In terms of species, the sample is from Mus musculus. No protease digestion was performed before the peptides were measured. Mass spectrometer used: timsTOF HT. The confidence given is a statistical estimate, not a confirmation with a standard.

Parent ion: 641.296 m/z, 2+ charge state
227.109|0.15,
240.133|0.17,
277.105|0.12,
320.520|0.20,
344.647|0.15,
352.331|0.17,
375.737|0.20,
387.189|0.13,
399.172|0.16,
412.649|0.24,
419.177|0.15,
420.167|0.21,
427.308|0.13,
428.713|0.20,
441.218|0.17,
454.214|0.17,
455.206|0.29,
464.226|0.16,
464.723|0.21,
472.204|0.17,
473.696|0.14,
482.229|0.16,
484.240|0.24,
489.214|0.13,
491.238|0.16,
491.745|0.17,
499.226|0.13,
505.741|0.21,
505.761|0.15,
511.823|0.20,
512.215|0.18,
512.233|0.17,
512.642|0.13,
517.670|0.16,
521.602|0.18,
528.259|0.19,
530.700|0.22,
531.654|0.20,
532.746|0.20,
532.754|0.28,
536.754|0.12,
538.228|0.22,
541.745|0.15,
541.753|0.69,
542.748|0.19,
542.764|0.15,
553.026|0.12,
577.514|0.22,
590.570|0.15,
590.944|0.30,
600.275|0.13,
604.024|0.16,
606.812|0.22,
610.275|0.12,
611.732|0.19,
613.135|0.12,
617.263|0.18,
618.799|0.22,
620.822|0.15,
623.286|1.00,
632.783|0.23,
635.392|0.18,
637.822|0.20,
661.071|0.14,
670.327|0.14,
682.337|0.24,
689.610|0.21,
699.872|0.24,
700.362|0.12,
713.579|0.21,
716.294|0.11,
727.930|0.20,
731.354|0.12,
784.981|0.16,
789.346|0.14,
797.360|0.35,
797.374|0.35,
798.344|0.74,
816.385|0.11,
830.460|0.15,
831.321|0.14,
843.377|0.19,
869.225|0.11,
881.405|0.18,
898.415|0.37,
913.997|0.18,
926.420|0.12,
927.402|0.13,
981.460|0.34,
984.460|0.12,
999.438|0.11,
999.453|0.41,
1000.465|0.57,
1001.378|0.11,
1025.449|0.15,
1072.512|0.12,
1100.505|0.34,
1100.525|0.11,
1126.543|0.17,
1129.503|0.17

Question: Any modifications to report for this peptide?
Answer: No.

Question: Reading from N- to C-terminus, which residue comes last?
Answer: Y (tyrosine).

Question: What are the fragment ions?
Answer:
798.344: y7+
927.402: y8+
484.240: b4+
682.337: b6+
797.374: b7+
898.415: b8+
999.453: b9+
1100.505: b10+
240.133: b2-H2O+
881.405: b8-NH3+
981.460: b9-H2O+
491.238: b9-H2O++
541.753: b10-H2O++
1072.512: a10+
632.783: parent-NH3++
419.177: TDTT internal

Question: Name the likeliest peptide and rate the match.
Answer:
1. KEPEPTDTTTY, probability 99%